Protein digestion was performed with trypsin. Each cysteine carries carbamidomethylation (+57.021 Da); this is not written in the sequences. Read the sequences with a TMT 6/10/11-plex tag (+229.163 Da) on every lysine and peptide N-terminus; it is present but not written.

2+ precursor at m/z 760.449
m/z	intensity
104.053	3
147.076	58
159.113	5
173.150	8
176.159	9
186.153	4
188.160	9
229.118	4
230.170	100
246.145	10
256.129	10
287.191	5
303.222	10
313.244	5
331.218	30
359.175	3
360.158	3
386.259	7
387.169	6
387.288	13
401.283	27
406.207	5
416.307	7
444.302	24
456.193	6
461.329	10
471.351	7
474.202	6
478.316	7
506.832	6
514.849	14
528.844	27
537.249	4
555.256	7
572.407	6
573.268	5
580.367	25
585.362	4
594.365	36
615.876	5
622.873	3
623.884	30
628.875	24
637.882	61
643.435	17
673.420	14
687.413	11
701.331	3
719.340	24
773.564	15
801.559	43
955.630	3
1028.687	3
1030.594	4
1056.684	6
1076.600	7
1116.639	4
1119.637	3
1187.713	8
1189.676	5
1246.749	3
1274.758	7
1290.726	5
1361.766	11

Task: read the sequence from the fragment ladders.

Neutral mass 1518.883 Da (precursor m/z 760.449, 2+).

The y-ion series, read from the C-terminus, with a start of 19.018 (water plus a proton):
y1 147.076: +128.058 = Q
y2 246.145: +99.069 = V
y? 719.340: +473.195 = residues not identified by this step
y? 1076.600: +357.260 = K(+229.16)
y? 1189.676: +113.076 = L/I
MH+ minus the last y ion: 330.21 = T with the terminal +229.16

b ions: N-terminus first, starting mass one proton (1.007):
b1 331.218: +330.211 = T with the terminal +229.16
b2 444.302: +113.084 = L/I
b3 801.559: +357.257 = K(+229.16)
b5 955.630: +154.071 = a gap (could be G + P, in either order)
b6 1056.684: +101.054 = T
b7 1187.713: +131.029 = M
b8 1274.758: +87.045 = S
From the final b ion to the whole peptide (MH+ minus water): 227.12 = a gap (could be A + R, or L/I + N, or Q + V, in either order)

From these steps alone: TLK<154.071>TMSVQ. I and L are not distinguished.

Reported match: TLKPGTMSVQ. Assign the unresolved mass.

154.071: PG, 154.074 by calculation
The peptide's calculated mass is 1518.885 Da.

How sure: firm
Matched peaks: {"y1 +Q": 147.076, "y2 +V": 246.145, "y7": 719.340, "y8 +K": 1076.600, "y9 +L": 1189.676, "b1 +T": 331.218, "b2 +L": 444.302, "b3 +K": 801.559, "b5 +PG": 955.630, "b5++": 478.316, "b6 +T": 1056.684, "b6++": 528.844, "b7 +M": 1187.713, "b7++": 594.365, "b8 +S": 1274.758, "b8++": 637.882, "b9++ +V": 687.413, "y2-NH3": 229.118, "y7-H2O": 701.331, "b7-H2O++": 585.362, "b8-H2O++": 628.875, "a1": 303.222, "a2": 416.307, "a3": 773.564, "a6": 1028.687, "internal PGT": 256.129, "internal PGTM": 387.169, "internal LK": 471.351, "internal PGTMS": 474.202, "internal PGTMSV": 573.268, "imm(M)": 104.053, "tag ion": 230.170}